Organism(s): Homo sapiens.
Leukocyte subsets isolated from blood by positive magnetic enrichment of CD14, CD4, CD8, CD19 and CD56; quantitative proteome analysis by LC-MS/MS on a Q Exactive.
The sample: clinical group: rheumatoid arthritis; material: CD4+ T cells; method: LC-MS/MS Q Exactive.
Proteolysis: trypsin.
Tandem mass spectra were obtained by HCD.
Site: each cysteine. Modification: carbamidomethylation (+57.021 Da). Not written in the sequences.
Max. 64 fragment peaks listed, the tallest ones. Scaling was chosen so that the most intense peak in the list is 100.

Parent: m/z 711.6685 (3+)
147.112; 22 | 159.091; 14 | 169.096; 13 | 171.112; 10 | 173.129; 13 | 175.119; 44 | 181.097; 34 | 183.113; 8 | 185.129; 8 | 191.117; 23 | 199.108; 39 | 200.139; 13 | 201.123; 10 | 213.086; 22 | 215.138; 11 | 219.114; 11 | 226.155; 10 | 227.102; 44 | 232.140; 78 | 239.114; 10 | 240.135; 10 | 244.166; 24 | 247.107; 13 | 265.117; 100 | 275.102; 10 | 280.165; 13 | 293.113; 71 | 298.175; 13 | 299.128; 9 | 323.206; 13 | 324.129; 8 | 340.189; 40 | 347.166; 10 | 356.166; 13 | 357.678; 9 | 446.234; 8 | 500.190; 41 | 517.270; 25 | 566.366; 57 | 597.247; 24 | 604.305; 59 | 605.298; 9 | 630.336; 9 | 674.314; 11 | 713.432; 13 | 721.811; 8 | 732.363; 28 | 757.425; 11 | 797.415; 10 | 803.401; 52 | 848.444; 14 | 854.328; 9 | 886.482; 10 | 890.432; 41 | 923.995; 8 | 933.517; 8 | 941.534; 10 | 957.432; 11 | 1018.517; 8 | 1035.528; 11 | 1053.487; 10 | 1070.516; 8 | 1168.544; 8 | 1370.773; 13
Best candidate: EYIPTVFDNYSAQSAVDGR picked at isotope +1
Assignment confidence: 0.90
Modifications: none
Molecular formula: C94H138N24O33
Source protein: Rho-related GTP-binding protein RhoG (RHOG, P84095)
Protein positions: 31-49
Precursor neutral mass: 2131.984 Da (M+1 peak)
Order not shown by the fragments: E1-Y2, I3-N9, Q13-S14
Annotated peaks: 265.117 a2 | 232.140 y2 | 293.113 b2 | 803.401 y8 | 175.119 y1 | 890.432 y9 | 199.108 internal-PT | 181.097 internal-PT-H2O | 732.363 y7 | 517.270 y5 | 298.175 internal-PTV | 280.165 internal-PTV-H2O | 173.129 internal-TV-CO | 674.314 internal-PTVFDN | 1053.487 y10 | 347.166 y3 | 201.123 internal-TV | 171.112 internal-AV | 275.102 b2-H2O | 357.678 y7-H2O^2 | 446.234 y4 | 183.113 internal-TV-H2O